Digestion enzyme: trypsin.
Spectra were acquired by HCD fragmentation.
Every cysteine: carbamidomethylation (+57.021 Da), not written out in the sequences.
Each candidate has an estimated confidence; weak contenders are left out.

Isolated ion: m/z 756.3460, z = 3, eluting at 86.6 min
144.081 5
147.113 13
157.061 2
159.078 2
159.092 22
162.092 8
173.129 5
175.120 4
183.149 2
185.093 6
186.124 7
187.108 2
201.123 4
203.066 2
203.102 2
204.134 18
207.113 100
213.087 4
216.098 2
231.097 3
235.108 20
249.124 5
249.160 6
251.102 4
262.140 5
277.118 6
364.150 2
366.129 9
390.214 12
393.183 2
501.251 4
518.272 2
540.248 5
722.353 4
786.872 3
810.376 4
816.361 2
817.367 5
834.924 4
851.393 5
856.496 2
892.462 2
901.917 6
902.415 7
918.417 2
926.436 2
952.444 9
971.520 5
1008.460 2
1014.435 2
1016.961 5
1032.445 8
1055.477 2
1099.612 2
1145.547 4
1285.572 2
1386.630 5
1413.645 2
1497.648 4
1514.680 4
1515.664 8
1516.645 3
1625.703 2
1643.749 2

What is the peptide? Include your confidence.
{"SFETTEESLRNYYEQWGK": "99%"}

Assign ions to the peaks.
  147.113 y1
  159.092 immonium W
  173.129 internal-SL-CO
  185.093 internal-TT-H2O
  186.124 y2-H2O
  187.108 y2-NH3
  201.123 internal-SL
  203.102 internal-TT
  204.134 y2
  207.113 a2
  213.087 internal-ET-H2O
  231.097 internal-ET
  235.108 b2
  249.124 internal-FE-CO
  277.118 internal-FE
  364.150 b3
  390.214 y3
  501.251 y4-NH3
  518.272 y4
  722.353 y11++
  786.872 y12++
  810.376 y6
  851.393 y13++
  901.917 y14++
  902.415 y14++ M+1
  952.444 y15++
  1008.460 y16-NH3++
  1016.961 y16++
  1032.445 b16++